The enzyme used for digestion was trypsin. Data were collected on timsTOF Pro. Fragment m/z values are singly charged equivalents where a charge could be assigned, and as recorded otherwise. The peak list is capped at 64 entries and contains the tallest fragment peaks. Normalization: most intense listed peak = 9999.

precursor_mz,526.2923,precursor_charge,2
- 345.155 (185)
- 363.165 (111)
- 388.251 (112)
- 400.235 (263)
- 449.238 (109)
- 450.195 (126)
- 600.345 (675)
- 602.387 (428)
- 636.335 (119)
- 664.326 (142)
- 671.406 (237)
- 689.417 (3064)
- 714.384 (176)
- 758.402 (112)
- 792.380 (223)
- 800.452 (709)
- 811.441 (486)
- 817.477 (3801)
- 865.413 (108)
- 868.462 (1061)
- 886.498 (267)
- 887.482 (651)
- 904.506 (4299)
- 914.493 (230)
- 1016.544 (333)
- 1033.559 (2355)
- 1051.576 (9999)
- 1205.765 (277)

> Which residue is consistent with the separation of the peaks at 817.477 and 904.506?
Observed difference: 87.029. Matching residue: serine (S). Residue mass: 87.032.

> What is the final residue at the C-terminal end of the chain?
K = lysine.

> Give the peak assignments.
345.155 (b3-H2O) | 363.165 (b3) | 388.251 (y3) | 400.235 (y6-H2O++) | 450.195 (b4) | 602.387 (y4) | 636.335 (a5) | 664.326 (b5) | 671.406 (y5-H2O) | 689.417 (y5) | 792.380 (b6) | 800.452 (y6-NH3) | 817.477 (y6) | 886.498 (y7-H2O) | 887.482 (y7-NH3) | 904.506 (y7) | 1051.576 (precursor)

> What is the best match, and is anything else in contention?
1) FSQSK[+86.0368]QLK (fairly confident)

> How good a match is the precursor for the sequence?
Using the theoretical m/z of 526.2928, one obtains an error of -0.9 ppm.

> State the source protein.
Neprilysin (Mme, Q61391), residues 517 to 524.